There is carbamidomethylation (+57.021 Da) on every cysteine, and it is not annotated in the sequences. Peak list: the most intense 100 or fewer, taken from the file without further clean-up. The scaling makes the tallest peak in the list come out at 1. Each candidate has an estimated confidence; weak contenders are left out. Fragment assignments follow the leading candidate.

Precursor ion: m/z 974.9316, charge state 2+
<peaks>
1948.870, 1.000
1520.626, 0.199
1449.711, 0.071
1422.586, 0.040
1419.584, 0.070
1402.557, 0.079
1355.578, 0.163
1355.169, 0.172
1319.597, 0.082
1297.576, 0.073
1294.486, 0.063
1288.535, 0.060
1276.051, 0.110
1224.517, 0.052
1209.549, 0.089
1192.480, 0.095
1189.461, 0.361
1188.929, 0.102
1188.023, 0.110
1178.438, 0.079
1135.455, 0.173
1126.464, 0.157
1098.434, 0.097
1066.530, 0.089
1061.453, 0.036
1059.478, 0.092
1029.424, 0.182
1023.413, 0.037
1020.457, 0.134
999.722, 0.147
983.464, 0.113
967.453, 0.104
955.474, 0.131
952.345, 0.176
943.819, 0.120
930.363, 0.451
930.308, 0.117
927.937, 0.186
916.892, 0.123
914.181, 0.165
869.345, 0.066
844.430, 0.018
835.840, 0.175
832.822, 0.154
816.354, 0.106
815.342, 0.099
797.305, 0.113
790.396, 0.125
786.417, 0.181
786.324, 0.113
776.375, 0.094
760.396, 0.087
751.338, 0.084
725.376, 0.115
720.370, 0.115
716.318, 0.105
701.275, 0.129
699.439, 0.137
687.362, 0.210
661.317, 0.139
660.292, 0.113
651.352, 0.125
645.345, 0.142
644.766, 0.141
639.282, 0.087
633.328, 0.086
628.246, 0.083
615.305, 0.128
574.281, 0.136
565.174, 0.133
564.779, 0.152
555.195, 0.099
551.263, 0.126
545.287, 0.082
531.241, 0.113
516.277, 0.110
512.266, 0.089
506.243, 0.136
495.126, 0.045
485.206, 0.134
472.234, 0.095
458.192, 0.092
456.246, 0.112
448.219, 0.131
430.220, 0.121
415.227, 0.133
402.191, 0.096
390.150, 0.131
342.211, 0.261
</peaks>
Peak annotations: y6 (815.342), y7 (930.363), y8 (1029.424), y9 (1189.461), y10 (1288.535), y10(2+) (644.766), y11 (1419.584), y12 (1520.626), b6 (661.317), b7 (760.396), y6-64 (751.338), y11-64 (1355.578), y11-17 (1402.557), y11-18(2+) (701.275), y15-17(2+) (916.892), b5-18 (512.266), a6 (633.328)
Sequence: VLESTMVCVDNSEYM(ox)R (90%)
Modified residues: oxidation on M15 | Formula: C79H129N21O30S3 | Mass error: +5.6 ppm | Explained intensity: 22% | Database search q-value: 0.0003 | Source protein: 26S proteasome non-ATPase regulatory subunit 4 (Psmd4, O35226) | Species: Mus musculus | Residues the ladder does not order: V1-S4, N11-R16

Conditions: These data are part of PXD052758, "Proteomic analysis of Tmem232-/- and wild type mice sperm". Origin (species): Mus musculus. Digestion enzyme: trypsin. Mass spectrometer used: timsTOF Pro. Note that fragments of known charge are reported as if singly charged.